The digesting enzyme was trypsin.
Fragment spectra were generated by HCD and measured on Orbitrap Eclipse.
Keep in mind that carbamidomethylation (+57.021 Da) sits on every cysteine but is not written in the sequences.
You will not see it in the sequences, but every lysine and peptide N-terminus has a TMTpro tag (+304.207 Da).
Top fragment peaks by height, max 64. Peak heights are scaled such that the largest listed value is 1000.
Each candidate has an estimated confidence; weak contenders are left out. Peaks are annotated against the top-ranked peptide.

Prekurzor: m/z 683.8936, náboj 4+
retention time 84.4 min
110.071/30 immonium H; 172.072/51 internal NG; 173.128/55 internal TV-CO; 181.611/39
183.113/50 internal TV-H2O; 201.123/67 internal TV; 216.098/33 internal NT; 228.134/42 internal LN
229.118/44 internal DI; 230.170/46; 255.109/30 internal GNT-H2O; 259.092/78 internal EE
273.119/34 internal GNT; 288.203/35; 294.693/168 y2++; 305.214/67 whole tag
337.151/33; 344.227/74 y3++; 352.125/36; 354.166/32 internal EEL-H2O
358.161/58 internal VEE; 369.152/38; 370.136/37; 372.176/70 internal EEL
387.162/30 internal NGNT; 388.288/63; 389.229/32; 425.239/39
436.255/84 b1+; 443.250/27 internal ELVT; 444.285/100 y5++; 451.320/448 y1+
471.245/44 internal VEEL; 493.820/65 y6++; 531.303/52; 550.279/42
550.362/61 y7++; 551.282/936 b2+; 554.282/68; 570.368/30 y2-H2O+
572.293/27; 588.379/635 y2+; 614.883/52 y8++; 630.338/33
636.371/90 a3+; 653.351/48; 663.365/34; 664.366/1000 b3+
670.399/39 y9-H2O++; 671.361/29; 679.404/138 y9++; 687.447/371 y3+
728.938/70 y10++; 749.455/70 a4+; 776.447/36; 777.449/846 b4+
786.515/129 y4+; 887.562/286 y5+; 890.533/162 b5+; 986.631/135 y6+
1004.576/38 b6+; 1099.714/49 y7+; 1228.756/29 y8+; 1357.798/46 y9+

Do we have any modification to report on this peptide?
No, there is none to report.

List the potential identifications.
* MDILLNGNTVEELVTVVHK 99%